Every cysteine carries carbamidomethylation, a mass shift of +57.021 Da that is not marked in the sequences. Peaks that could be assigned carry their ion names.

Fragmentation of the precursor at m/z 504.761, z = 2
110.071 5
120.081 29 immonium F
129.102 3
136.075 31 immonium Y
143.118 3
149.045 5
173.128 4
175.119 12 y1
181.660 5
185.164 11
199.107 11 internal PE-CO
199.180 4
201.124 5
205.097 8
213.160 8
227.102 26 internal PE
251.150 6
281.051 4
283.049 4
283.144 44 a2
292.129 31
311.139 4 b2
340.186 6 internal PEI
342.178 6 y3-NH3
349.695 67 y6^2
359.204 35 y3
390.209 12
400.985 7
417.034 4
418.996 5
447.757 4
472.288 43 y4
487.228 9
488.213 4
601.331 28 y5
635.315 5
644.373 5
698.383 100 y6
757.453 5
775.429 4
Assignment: FYPEIPSR
Conf.: 99%
Close rivals: n/a
Modifications: none
Molecular formula: C48H69N11O13
Share of listed intensity explained: 72%
Precursor neutral mass: 1007.507 Da
Order taken from the database: F1-Y2, P6-S7

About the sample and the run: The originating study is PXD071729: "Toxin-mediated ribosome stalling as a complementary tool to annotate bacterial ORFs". The sample was sourced from Mycobacterium tuberculosis H37Rv. The digest was prepared with trypsin. MS instrument: Orbitrap Eclipse.